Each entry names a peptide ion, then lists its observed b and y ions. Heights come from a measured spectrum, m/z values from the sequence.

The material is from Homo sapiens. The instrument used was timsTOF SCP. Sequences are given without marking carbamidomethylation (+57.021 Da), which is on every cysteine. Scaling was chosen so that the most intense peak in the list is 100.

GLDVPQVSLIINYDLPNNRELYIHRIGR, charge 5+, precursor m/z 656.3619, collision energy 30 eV
(286.140, 80) b3
(385.208, 100) b4
(514.312, 62) y8(2+)
(610.320, 71) b6
(638.385, 74) y5
(656.883, 64) y10(2+)
(709.388, 37) b7
(751.469, 77) y6
(796.420, 35) b8
(819.453, 98) y13(2+)
(875.995, 49) y14(2+)
(909.504, 48) b9
(933.508, 44) y15(2+)

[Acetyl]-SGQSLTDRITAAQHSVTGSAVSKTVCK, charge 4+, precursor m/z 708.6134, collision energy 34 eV
(307.143, 58) y2
(315.130, 92) b3
(361.697, 56) y6(2+)
(406.212, 51) y3
(411.231, 50) y7(2+)
(444.215, 100) b8(2+)
(446.750, 45) y8(2+)
(490.266, 74) y9(2+)
(507.260, 57) y4
(518.776, 69) y10(2+)
(569.300, 44) y11(2+)
(586.799, 81) b11(2+)
(616.294, 26) b6
(635.354, 39) y5
(662.350, 67) y13(2+)
(686.347, 23) b13(2+)
(722.387, 61) y6
(754.876, 64) b14(2+)
(794.909, 59) y15(2+)
(821.455, 23) y7
(830.428, 60) y16(2+)
(847.926, 23) b16(2+)
(892.492, 84) y8
(898.450, 47) b17(2+)
(926.961, 74) b18(2+)
(970.477, 65) b19(2+)
(979.524, 32) y9
(1005.996, 74) b20(2+)
(1055.530, 50) b21(2+)
(1172.591, 10) b11
(1371.686, 21) b13

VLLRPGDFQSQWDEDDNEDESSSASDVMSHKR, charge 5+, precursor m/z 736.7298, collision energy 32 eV
(376.227, 88) b7(2+)
(379.211, 98) y6(2+)
(440.273, 69) y3
(449.761, 59) b8(2+)
(482.345, 59) b4
(513.790, 65) b9(2+)
(515.759, 78) y9(2+)
(527.305, 89) y4
(557.306, 84) b10(2+)
(559.275, 89) y10(2+)
(602.791, 100) y11(2+)
(646.307, 36) y12(2+)
(658.345, 79) y5
(710.828, 74) y13(2+)
(714.375, 88) b12(2+)
(751.446, 48) b7
(757.414, 74) y6
(768.341, 64) y14(2+)
(832.863, 57) y15(2+)
(836.410, 80) b14(2+)
(898.515, 32) b8
(1004.911, 84) y18(2+)
(1026.573, 53) b9
(1030.510, 56) y9
(1204.574, 60) y11
(1241.664, 81) b11
(1291.606, 80) y12

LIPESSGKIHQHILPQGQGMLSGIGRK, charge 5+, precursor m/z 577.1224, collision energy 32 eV
(227.175, 40) b2
(237.163, 97) y4(2+)
(265.674, 92) y5(2+)
(309.190, 38) y6(2+)
(360.235, 93) y3
(365.732, 89) y7(2+)
(459.763, 69) y9(2+)
(473.319, 43) y4
(523.792, 68) y10(2+)
(530.341, 45) y5
(552.303, 9) y11(2+)
(617.373, 100) y6
(664.359, 91) b12(2+)
(664.859, 57) y13(2+)
(720.902, 26) b13(2+)
(721.401, 27) y14(2+)
(730.457, 60) y7
(777.444, 40) b14(2+)
(812.451, 76) b8
(861.497, 66) y8
(918.510, 21) b17(2+)
(918.519, 52) y9
(1103.599, 52) y11
(1327.712, 46) b12

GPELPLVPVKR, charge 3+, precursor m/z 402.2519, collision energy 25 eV
(250.171, 44) y4(2+)
(284.124, 11) b3
(303.214, 11) y2
(397.208, 27) b4
(402.282, 10) y3
(404.774, 37) y7(2+)
(494.261, 22) b5
(499.335, 100) y4
(598.404, 13) y5
(607.345, 33) b6
(706.413, 31) b7
(711.488, 9) y6
(808.540, 15) y7

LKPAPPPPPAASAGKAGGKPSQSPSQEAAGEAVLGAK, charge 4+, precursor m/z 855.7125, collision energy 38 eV
(242.186, 71) b2
(351.221, 100) b7(2+)
(388.255, 63) y4
(410.276, 72) b4
(487.324, 51) y5
(507.329, 21) b5
(572.304, 81) y12(2+)
(726.422, 43) b16(2+)
(744.425, 49) y8
(815.462, 53) y9
(886.499, 27) y10
(985.003, 92) y21(2+)

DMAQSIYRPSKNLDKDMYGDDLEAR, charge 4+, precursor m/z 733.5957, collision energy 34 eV
(246.156, 30) y2
(247.075, 100) b2
(318.112, 63) b3
(375.199, 11) y3
(446.170, 38) b4
(469.714, 23) y8(2+)
(488.283, 94) y4
(533.202, 22) b5
(603.310, 34) y5
(639.319, 42) b11(2+)
(656.796, 37) y11(2+)
(696.340, 51) b12(2+)
(714.309, 23) y12(2+)
(718.337, 38) y6
(752.882, 13) b13(2+)
(770.851, 71) y13(2+)
(775.358, 75) y7
(874.443, 55) b15(2+)
(938.421, 28) y8
(997.477, 42) b17(2+)
(1069.462, 14) y9
(1184.489, 15) y10

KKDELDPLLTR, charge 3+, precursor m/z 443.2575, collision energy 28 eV
(300.197, 93) y5(2+)
(365.193, 56) b6(2+)
(389.251, 55) y3
(413.719, 75) b7(2+)
(502.335, 70) y4
(599.388, 100) y5
(614.351, 30) b5
(729.378, 56) b6

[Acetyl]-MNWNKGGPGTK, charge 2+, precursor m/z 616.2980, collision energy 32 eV
(248.160, 56) y2
(288.101, 35) b2
(305.182, 35) y3
(402.235, 70) y4
(459.256, 31) y5
(474.181, 16) b3
(516.278, 100) y6
(588.224, 32) b4
(644.373, 12) y7
(758.416, 54) y8
(830.361, 25) b7
(944.495, 23) y9

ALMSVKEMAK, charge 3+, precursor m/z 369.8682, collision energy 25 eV
(349.190, 90) y3
(396.718, 100) y7(2+)
(478.233, 67) y4
(606.328, 87) y5
(705.396, 70) y6
(792.428, 79) y7

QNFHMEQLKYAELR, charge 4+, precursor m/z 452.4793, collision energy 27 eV
(288.203, 100) y2
(390.224, 70) y6(2+)
(417.246, 20) y3
(488.283, 90) y4
(527.236, 64) b4
(651.346, 62) y5
(779.441, 10) y6
(787.319, 33) b6
(892.525, 8) y7
(1020.584, 18) y8

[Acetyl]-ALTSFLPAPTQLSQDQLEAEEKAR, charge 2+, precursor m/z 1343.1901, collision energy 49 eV
(328.187, 60) b3
(374.251, 70) y3
(415.219, 60) b4
(503.294, 73) y4
(562.287, 100) b5
(675.371, 46) b6
(703.373, 53) y6
(832.416, 47) y7
(843.461, 57) b8

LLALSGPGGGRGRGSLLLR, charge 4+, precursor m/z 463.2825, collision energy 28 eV
(227.175, 80) b2
(542.839, 77) y10(2+)
(658.425, 54) y6
(668.876, 58) b15(2+)
(676.897, 100) y14(2+)
(720.413, 52) y15(2+)
(725.418, 47) b16(2+)
(776.955, 49) y16(2+)